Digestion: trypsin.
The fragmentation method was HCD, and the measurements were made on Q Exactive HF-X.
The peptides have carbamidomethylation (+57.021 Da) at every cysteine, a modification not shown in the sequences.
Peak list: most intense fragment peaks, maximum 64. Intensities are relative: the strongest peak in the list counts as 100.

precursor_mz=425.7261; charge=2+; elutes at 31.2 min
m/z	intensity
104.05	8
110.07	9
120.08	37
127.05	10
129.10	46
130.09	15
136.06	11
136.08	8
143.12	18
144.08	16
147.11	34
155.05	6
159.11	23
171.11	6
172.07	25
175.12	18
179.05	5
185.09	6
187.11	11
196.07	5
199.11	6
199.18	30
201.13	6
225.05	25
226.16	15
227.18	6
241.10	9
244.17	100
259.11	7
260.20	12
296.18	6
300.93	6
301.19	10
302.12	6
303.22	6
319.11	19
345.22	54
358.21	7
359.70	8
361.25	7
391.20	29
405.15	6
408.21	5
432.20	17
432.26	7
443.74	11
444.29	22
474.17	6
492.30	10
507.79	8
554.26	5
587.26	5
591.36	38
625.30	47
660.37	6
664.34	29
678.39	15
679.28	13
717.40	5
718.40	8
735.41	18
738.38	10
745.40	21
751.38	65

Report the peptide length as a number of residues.
It contains 8 residues.

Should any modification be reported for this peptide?
Modifications to report: none.

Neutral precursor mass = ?
Computed: 849.438 Da. Method: (m/z − 1.00728) × 2.

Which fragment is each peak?
y1 at 147.11, y2 at 260.20, y3 at 361.25, y6 at 664.34, y7 at 751.38, b2 at 187.11, y1-H2O at 129.10, y1-NH3 at 130.09, a2 at 159.11, imm. M at 104.05

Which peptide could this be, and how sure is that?
* VSGDMTIK | 98%

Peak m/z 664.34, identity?
The annotation at m/z 664.34 is y6, which stands for the last 6 residues (GDMTIK), charge 1+.

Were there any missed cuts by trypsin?
None.

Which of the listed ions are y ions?
y1, y2, y3, y6 and y7.

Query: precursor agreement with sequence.
Against the calculated m/z of 425.7206, the error is +13.0 ppm.